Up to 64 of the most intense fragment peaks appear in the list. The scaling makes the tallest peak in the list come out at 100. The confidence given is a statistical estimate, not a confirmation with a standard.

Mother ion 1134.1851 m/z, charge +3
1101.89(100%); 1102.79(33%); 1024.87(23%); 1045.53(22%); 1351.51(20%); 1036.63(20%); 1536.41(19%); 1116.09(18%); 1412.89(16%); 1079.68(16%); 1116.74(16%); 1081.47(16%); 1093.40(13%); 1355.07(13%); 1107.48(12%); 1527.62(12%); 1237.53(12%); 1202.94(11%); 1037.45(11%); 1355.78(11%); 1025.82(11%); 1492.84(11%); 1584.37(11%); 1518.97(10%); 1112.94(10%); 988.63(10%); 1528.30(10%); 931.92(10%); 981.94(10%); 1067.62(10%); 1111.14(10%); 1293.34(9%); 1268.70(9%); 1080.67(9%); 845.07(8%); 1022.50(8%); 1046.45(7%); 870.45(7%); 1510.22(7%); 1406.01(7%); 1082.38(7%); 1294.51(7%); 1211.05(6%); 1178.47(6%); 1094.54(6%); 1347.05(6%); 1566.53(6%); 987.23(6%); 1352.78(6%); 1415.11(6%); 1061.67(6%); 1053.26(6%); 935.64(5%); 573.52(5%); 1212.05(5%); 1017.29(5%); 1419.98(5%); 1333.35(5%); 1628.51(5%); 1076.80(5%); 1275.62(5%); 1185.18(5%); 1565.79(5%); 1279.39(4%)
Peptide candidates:
1. EAESC[+57.0215]DC[+71.0371]LQGFQIC[+57.0215]HSLGGGTGSGM[+15.9949]GTLLISK - moderate
Observed mass: 3399.533 Da
Peak annotations: 573.52 = y5 | 935.64 = y9 | 1022.50 = y10 | 1079.68 = y11 | 1237.53 = y13 | 1351.51 = y15 | 845.07 = y18^2 | 981.94 = y20^2 | 1412.89 = y27^2 | 1492.84 = y28^2 | 1536.41 = y29^2 | 1067.62 = y30^3 | 1107.48 = b9 | 1111.14 = b20^2 | 1584.37 = b30^2 | 1036.63 = y21-18^2 | 1293.34 = b11-18 | 1101.89 = b20-18^2 | 1355.07 = y26^2 or b26-18^2 | 1080.67 = y11 M+1

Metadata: Sample species: Trypanosoma brucei. The sample: material: cell lysate; treatment: affinity pull-down with TbUMSBP2 bait; extract: high-salt eluate, SDS-PAGE gel band, tryptic digest. The digestion used trypsin. Precursors were fragmented using CID; instrument: LTQ Orbitrap. The fragment scans are low resolution (about ±0.5 m/z).